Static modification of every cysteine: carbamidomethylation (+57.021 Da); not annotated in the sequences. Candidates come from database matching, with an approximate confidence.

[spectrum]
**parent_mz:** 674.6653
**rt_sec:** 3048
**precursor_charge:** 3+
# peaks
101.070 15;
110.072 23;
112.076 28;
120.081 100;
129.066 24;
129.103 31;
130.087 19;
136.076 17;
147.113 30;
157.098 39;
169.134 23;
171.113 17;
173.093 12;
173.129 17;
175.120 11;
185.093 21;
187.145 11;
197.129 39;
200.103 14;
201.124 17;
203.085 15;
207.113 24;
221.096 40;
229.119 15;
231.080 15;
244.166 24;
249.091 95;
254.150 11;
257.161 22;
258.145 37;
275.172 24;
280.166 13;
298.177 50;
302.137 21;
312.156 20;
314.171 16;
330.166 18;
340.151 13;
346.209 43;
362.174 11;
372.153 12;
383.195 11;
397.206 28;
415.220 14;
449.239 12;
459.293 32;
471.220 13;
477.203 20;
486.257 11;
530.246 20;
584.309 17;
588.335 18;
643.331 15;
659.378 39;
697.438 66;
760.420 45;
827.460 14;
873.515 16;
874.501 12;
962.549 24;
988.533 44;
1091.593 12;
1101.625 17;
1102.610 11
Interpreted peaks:
y1 +R	175.120
y6	697.438
y9 +GAH	962.549
y10 +E	1091.593
b2 +LS	201.124
a2	173.129
imm(Q)	101.070
imm(H)	110.072
imm(F)	120.081
imm(Y)	136.076
Sequence: LSFSSDYMEGAHPAIIQR (very likely)
Modifications: none; Precursor error: +3.2 ppm; Explained intensity: 19%; Backbone bonds with an ion: 5 of 17; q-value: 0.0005; Protein match: Aromatic amino acid beta-eliminating lyase/threonine aldolase domain-containing protein (HMPREF9195_01468, A0AA87NLP8); Protein positions: 7-24; Order not shown by the fragments: L1-S2, F3-M8, G10-H12, P13-Q17
Likely also present: M(+15.99)TLDLTAELAQK, 2+, precursor 675.36. Ions: y1 147.113, b2 249.091, y2 275.172, y3 346.209, b3 362.174, y4 459.293, b4 477.203, y5 588.335, y6 659.378, y7 760.420, y9 988.533, y10 1101.625

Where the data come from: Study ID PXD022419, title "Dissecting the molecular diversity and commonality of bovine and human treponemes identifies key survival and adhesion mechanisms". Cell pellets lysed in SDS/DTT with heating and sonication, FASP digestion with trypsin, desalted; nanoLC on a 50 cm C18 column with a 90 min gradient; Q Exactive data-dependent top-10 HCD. The sample: material: cell pellet. Peptides were generated by digestion with trypsin. What were the spectra measured on? Q Exactive.